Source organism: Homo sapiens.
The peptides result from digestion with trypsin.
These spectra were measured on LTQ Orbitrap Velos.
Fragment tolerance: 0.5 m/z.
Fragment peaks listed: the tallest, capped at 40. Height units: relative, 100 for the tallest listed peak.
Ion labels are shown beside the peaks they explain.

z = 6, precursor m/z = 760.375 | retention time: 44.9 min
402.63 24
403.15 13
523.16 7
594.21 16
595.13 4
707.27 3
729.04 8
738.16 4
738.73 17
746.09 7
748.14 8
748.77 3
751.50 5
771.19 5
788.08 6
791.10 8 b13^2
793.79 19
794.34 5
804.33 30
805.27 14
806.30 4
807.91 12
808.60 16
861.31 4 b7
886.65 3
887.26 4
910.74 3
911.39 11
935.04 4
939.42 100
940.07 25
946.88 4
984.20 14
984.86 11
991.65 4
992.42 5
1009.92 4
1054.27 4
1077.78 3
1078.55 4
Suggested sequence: DIM[Oxidation]EKLDQQIPPRPFTHVNTTTSATHSTATILNPQDTYCR
Conf.: 90%
Calculated monoisotopic mass: 4556.2064 Da; Explained intensity: 3%; Cleavages seen: 2 of 39; Protein match: NXPE family member 2 (NXPE2, Q96DL1); Position in protein: 86-125; Species: Homo sapiens; Order not shown by the fragments: D1-D7, Q8-R13, P14-R40